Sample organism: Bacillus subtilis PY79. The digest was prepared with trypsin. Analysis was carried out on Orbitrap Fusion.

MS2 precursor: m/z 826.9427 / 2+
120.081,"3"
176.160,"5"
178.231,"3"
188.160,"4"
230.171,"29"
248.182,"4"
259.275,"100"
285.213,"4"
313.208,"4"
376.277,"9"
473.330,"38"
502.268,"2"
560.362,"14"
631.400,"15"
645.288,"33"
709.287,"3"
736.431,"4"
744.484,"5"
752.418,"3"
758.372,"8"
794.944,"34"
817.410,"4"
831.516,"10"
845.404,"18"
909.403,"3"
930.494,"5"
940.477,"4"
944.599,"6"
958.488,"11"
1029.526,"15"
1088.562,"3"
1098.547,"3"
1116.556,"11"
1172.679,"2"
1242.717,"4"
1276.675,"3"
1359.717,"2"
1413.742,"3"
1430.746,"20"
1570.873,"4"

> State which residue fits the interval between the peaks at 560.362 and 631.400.
Observed 71.038, residue mass 71.037, matched to alanine (A).

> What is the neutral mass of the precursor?
1651.871 Da, obtained as 2 × (m/z − 1.00728).

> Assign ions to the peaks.
376.277 is y1, 473.330 is y2, 560.362 is y3, 631.400 is y4, 744.484 is y5, 831.516 is y6, 944.599 is y7, 1276.675 is y10, 709.287 is b4, 909.403 is b6, 645.288 is b4-CH4SO, 758.372 is b5-CH4SO, 845.404 is b6-CH4SO, 958.488 is b7-CH4SO, 1029.526 is b8-CH4SO, 1116.556 is b9-CH4SO, 794.944 is precursor-CH4SO(2+), 230.171 is whole tag

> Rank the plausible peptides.
(tmt)-M(ox)GC(cam)DISIASPK(tmt), probability 99%

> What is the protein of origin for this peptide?
Ornithine carbamoyltransferase (argF, P18186), residues 178 to 188.

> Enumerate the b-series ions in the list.
b4 and b6.

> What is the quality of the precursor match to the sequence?
A theoretical m/z of 826.9412 puts the error at +1.8 ppm.

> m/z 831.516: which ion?
The signal at m/z 831.516 is annotated y6: the last 6 residues (SIASPK), charge 1+.